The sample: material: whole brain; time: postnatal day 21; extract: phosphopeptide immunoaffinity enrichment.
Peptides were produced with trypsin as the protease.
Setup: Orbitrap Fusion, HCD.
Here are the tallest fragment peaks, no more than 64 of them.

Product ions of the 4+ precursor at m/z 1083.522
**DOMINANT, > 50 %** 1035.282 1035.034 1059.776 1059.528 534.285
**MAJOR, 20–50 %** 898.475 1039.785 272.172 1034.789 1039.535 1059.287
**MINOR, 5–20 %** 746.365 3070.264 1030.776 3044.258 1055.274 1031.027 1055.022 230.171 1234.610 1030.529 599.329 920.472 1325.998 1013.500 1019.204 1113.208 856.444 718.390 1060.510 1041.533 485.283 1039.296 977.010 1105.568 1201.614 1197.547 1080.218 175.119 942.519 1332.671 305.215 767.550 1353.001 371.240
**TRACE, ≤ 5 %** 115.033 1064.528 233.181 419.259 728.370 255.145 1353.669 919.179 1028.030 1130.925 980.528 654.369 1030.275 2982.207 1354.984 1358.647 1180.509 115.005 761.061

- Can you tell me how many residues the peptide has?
  29 amino acid residues.

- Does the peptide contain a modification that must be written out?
  Yes (a TMTpro tag on the N-terminus, a TMTpro tag on K7, a TMTpro tag on K16, phosphorylation on S17 and phosphorylation on S20).

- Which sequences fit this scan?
  [+304.2071]-NDPDAGK[+304.2071]EFEQIEQLK[+304.2071]S[+79.9663]DDS[+79.9663]NGIENNVPR
Assignment confidence: confident

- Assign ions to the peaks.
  {"y1": 175.119, "y2-NH3": 255.145, "y2": 272.172, "cleaved tag": 305.215, "y3": 371.240, "b1": 419.259, "y4": 485.283, "b2": 534.285, "y5": 599.329, "b8++": 718.390, "y6": 728.370, "b4": 746.365, "b10++": 856.444, "y8": 898.475, "b16+++": 919.179, "b11++": 920.472, "b12++": 977.010, "b13++": 1041.533, "b14++": 1105.568}